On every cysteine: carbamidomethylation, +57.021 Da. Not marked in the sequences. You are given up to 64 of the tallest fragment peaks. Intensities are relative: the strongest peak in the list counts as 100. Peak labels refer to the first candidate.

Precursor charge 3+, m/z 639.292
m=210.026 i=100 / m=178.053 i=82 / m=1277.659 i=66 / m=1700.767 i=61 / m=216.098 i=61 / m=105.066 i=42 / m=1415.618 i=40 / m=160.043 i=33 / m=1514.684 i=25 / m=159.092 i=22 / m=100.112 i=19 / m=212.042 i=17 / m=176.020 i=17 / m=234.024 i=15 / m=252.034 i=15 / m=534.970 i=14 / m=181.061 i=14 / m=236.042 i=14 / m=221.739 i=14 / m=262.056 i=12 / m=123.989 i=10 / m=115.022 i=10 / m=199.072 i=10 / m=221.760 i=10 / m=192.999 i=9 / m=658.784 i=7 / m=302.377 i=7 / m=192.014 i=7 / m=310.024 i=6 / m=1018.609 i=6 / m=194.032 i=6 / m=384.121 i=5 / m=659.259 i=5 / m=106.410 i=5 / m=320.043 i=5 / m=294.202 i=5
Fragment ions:
159.092: Imm-W
199.072: b2-NH3
216.098: b2
1700.767: y14
Ranked matches:
1) SQASQTDWCYDRTAVK (60%)
2) another sequence or form (40%)

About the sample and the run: Digestion was done with trypsin. Instrument of acquisition: Orbitrap Fusion. Fragments with a clear isotope pattern were recalculated as singly charged ions.